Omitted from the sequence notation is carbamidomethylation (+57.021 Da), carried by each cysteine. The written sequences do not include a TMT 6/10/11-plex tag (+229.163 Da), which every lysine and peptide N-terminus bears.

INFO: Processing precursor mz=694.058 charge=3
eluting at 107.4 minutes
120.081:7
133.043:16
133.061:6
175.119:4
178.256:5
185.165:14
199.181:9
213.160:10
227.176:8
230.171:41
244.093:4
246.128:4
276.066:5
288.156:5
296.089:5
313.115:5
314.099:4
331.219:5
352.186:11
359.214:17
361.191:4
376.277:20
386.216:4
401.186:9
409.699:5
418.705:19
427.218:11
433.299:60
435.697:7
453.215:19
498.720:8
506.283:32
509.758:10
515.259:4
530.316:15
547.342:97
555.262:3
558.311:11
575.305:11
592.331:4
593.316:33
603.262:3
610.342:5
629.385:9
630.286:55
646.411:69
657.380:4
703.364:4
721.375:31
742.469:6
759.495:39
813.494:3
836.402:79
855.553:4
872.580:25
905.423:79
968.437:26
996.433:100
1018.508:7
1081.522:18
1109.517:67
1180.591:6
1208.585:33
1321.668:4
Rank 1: EFSQDCLVILVNGK
ID confidence: confident
Runners-up: none in contention
Mods: only the fixed ones
Calculated monoisotopic mass: 2079.1440 Da
Intensity explained: 74%
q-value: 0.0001
Protein: Cytidine deaminase (Dhaf_4276, B8FUL1)
Order not shown by the fragments: none
Peak labels: 120.08 -> immonium F; 133.04 -> immonium C(cam); 185.17 -> internal LV-CO; 199.18 -> internal IL-CO; 213.16 -> internal LV; 227.18 -> internal IL; 230.17 -> whole tag; 244.09 -> internal QD; 276.07 -> internal DC; 331.22 -> a1; 359.21 -> b1; 376.28 -> y1; 433.30 -> y2; 506.28 -> b2; 530.32 -> y3-NH3; 547.34 -> y3; 575.31 -> b3-H2O; 593.32 -> b3; 629.39 -> y4-NH3; 646.41 -> y4; 703.36 -> b4-H2O; 721.38 -> b4; 742.47 -> y5-NH3; 759.50 -> y5; 836.40 -> b5; 855.55 -> y6-NH3; 872.58 -> y6; 968.44 -> a6; 996.43 -> b6; 1081.52 -> a7; 1109.52 -> b7; 1180.59 -> a8; 1208.59 -> b8; 1321.67 -> b9

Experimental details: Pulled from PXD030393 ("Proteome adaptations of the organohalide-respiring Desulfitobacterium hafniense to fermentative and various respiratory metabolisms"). Sample source (organism): Desulfitobacterium hafniense DCB-2. Conditions of this sample: strain: DCB-2; material: cells; extract: OFF-Gel peptide fraction; fraction: 01. The protease here was trypsin. Mass spectrometer: Orbitrap Fusion Lumos. Fragmentation method: HCD.